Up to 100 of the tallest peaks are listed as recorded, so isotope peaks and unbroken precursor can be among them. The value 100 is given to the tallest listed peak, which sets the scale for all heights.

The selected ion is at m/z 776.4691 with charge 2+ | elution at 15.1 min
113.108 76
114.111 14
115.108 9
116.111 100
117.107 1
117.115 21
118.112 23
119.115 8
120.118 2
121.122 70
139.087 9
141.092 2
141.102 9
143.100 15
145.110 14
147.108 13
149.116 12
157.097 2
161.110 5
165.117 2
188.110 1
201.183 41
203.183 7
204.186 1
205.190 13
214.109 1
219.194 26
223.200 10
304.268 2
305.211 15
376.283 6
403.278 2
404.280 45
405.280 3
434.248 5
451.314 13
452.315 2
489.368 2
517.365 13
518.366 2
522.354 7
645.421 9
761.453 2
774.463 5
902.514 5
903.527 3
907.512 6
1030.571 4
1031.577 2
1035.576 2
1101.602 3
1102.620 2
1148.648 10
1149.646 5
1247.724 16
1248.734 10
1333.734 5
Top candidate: (+304.21)-VLQEQQAK(+304.21) (prob. 0.99)
Molecular formula: C54[13C]14H118N18[15N]2O20
Calculated monoisotopic mass: 1550.9242 Da
Error: -0.3 ppm
Explained intensity: 68%
Cleavages seen: 7 of 7
From protein: Serotransferrin (A0A3Q1FJK2)
Neutral mass: 1550.924 Da
Residues whose order the peaks leave open: none
Assignments: 113.108 tag reporter, 114.111 tag reporter, 115.108 tag reporter, 116.111 tag reporter, 117.107 tag reporter, 117.115 tag reporter, 118.112 tag reporter, 119.115 tag reporter, 120.118 tag reporter, 121.122 tag reporter, 305.211 whole tag, 376.283 a1, 404.280 b1, 405.280 b1 13C, 451.314 y1, 452.315 y1 13C, 489.368 a2, 517.365 b2, 518.366 b2 13C, 522.354 y2, 645.421 b3, 761.453 y4-NH3, 774.463 b4, 902.514 b5, 907.512 y5, 1030.571 b6, 1031.577 b6 13C, 1035.576 y6, 1101.602 b7, 1148.648 y7, 1149.646 y7 13C

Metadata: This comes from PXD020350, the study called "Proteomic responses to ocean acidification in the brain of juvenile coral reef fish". The biological material was derived from Acanthochromis polyacanthus. Proteins were digested with trypsin. Acquisition was done on Q Exactive HF.